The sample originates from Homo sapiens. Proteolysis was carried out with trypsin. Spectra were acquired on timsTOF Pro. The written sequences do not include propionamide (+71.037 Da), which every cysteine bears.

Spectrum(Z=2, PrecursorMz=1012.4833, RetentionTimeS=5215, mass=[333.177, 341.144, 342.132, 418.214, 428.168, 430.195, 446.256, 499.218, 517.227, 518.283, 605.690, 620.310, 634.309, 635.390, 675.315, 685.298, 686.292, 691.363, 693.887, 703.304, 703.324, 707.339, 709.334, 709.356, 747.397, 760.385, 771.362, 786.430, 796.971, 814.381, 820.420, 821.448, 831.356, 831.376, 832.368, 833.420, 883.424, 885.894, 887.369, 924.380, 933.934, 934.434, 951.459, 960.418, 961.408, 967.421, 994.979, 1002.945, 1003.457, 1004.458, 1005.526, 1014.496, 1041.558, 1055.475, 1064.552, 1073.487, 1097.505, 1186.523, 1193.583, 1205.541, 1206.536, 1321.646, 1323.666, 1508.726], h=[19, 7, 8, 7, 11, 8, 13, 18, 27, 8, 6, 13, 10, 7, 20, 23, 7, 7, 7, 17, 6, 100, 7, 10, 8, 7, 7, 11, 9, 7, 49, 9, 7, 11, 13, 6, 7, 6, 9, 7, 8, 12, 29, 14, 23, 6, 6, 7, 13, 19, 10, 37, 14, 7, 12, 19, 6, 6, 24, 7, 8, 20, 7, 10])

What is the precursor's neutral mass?
A neutral mass of 2022.952 Da follows from (m/z − 1.00728) × 2.

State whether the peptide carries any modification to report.
No, none to report.

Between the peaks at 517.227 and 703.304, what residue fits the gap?
Spacing 186.077 -> tryptophan (W), residue mass 186.079.

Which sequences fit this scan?
1. SATGEAWQEIMLSCLGEK (0.99)

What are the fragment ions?
333.177 y(3), 446.256 y(4), 620.310 y(5), 707.339 y(6), 820.420 y(7), 951.459 y(8), 1064.552 y(9), 1193.583 y(10), 1321.646 y(11), 517.227 b(6), 703.304 b(7), 831.356 b(8), 960.418 b(9), 1073.487 b(10), 934.434 y(8)-NH3, 499.218 b(6)-H2O, 685.298 b(7)-H2O, 1055.475 b(10)-H2O, 1186.523 b(11)-H2O, 1003.457 prec-H2O++

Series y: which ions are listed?
y3, y4, y5, y6, y7, y8, y9, y10 and y11.